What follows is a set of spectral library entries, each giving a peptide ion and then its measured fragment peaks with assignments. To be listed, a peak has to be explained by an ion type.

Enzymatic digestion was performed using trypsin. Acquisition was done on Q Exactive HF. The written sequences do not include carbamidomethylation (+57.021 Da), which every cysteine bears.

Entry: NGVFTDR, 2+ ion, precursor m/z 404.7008
112.087,6% = imm R-NH3
120.081,43% = imm F
144.077,19% = a2
158.094,10% = y1-NH3
172.071,45% = b2
175.119,80% = y1
269.636,10% = y4 2+
271.140,13% = b3
391.192,36% = y3
520.250,15% = y4-H2O
521.233,9% = y4-NH3
538.261,100% = y4
637.330,15% = y5
P(correct): 95%

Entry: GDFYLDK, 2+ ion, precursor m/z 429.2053
120.081,100% = imm F
129.102,16% = y1-H2O
130.086,12% = y1-NH3
136.075,36% = imm Y
145.060,12% = a2
147.113,25% = y1
173.055,8% = b2
244.129,6% = y2-H2O
249.159,7% = int. YL-CO
262.139,49% = y2
277.156,4% = int. YL
283.142,23% = int. FY-CO
311.141,8% = int. FY
320.123,4% = b3
375.223,27% = y3
392.183,3% = y6-NH3 2+
538.285,25% = y4
P(correct): 95%

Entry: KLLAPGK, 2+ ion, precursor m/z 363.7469
129.102,100% = y1-H2O
130.086,19% = y1-NH3
147.113,17% = y1
186.125,12% = y2-H2O
204.133,15% = y2
224.175,7% = b2-H2O
301.187,93% = y3
372.225,18% = y4
485.308,17% = y5
598.396,8% = y6
P(correct): 99%